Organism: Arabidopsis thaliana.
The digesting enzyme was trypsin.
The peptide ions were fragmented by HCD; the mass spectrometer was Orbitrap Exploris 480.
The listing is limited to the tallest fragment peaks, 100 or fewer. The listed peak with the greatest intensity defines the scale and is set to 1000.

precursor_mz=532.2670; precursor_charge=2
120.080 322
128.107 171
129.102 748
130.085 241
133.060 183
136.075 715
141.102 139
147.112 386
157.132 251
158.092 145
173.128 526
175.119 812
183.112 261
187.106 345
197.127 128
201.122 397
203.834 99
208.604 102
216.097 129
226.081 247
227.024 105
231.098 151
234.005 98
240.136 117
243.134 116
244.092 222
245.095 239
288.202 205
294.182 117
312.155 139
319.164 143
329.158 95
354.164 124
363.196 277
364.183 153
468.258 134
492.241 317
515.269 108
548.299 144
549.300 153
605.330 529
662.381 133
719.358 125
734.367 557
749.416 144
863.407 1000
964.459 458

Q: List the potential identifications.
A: VTEEIESTR
Confidence: 99%

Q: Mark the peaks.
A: 863.407 y7; 175.119 y1; 734.367 y6; 605.330 y5; 173.128 a2; 964.459 y8; 201.122 b2; 492.241 y4; 363.196 y3; 183.112 b2-H2O; 231.098 int TE; 158.092 y1-NH3; 312.155 b3-H2O; 243.134 int EI